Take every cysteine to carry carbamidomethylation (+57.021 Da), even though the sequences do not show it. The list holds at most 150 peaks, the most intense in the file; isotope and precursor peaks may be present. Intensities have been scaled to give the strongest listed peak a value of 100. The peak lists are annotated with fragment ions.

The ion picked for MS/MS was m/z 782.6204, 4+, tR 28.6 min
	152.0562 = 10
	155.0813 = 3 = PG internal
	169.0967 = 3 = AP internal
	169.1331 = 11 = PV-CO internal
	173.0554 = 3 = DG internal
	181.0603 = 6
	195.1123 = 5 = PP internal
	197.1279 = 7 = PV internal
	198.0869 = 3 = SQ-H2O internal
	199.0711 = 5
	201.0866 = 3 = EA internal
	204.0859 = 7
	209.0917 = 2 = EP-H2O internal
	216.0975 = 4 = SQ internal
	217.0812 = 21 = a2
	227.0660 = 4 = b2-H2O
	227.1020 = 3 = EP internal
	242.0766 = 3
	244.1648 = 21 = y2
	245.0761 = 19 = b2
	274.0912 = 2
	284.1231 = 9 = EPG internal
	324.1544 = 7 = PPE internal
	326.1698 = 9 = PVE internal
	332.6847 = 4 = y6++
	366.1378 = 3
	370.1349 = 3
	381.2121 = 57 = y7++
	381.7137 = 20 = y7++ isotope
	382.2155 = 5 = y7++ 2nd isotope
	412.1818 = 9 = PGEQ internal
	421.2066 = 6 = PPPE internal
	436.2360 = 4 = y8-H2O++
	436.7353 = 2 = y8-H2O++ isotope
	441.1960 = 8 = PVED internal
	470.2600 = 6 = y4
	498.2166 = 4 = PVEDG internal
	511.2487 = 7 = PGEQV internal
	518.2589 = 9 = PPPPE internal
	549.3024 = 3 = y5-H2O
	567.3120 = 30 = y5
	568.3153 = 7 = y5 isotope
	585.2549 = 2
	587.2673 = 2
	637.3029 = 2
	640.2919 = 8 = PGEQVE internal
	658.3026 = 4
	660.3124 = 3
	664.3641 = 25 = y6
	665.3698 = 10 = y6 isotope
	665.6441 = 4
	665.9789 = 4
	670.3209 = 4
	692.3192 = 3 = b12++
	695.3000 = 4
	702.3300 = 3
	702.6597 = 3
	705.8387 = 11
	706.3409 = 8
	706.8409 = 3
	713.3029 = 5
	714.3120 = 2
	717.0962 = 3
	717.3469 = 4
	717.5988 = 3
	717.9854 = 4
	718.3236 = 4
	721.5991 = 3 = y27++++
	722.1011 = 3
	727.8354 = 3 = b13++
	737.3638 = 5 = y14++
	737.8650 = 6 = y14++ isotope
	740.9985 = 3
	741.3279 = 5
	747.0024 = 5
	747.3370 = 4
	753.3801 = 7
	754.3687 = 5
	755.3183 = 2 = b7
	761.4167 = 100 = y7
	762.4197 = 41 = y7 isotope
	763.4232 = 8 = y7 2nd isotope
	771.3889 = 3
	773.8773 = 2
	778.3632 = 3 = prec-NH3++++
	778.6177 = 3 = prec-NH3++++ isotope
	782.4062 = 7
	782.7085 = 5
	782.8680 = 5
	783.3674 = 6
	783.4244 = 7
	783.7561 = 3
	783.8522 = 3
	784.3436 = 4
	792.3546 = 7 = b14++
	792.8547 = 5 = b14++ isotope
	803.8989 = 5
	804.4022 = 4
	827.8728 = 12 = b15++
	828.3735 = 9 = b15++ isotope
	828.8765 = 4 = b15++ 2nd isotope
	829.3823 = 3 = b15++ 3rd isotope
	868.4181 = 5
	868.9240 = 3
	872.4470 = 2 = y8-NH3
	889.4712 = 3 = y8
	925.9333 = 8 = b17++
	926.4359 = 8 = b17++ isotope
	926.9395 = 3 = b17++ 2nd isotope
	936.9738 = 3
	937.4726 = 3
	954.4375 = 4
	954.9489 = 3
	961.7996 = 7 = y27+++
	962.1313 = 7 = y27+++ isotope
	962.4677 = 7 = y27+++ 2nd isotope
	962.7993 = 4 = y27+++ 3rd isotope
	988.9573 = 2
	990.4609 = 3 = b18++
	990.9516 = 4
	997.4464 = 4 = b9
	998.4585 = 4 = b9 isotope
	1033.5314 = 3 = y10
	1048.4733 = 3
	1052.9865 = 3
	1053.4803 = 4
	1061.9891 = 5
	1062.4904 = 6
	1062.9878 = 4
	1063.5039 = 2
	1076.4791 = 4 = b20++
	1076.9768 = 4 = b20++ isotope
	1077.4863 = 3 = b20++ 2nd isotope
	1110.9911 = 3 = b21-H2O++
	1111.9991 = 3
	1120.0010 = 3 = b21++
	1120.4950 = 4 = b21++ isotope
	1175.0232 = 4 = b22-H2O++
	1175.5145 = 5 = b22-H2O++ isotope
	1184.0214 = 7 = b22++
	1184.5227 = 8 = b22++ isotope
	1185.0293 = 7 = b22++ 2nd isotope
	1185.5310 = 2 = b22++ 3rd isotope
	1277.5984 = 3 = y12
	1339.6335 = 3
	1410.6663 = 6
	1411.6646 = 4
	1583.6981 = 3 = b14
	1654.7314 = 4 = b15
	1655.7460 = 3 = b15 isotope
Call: DEPGEQVELKEEAEAPVEDGSQPPPPEPK (prob. 99%)
Molecular formula: C134H207N33O53; Monoisotopic mass: 3126.4517 Da; Precursor error: +0.3 ppm; Explained intensity: 72%; Bond coverage: 17 of 28; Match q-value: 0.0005; Neutral mass: 3126.452 Da; Order not shown by the fragments: D1-E2, P3-V7, E8-L9, K10-E12, P16-V17, P26-E27, P28-K29

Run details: The peptides result from digestion with trypsin. Fragmentation | HCD.